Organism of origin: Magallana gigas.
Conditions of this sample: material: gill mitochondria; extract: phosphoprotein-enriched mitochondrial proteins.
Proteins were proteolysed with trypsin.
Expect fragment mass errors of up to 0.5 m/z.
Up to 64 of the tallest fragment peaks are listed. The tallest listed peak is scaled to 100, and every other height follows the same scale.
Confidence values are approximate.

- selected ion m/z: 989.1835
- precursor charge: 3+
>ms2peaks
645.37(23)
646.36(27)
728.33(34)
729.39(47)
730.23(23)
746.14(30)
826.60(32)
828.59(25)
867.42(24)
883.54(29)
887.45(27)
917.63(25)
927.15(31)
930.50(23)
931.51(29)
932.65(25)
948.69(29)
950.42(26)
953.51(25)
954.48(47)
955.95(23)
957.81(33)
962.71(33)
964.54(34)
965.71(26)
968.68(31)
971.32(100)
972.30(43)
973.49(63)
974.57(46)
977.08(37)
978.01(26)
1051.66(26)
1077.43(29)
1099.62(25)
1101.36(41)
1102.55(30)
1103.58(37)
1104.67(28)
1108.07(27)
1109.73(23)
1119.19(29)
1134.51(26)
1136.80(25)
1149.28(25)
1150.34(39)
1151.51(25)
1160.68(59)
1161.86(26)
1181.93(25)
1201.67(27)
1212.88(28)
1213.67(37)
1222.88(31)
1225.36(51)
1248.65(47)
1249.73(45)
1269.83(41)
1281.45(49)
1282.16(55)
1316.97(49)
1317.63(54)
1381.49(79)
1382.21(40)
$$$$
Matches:
* LQVEHTVTEEVTGIDLVQSQIQ(+0.98)IAEGK [45%]
* LQVEHTVTEEVTGIDLVQSQ(+0.98)IQIAEGK [35%]
* LQVEHTVTEEVTGIDLVQ(+0.98)SQIQIAEGK [10%]
Annotated peaks, taking the likeliest candidate:
mz,ion
1160.68,b21²⁺
1282.16,b23²⁺
1317.63,b24²⁺
1225.36,b22²⁺
1248.65,y23²⁺
826.60,b15²⁺
646.36,y6
1201.67,y11
887.45,y8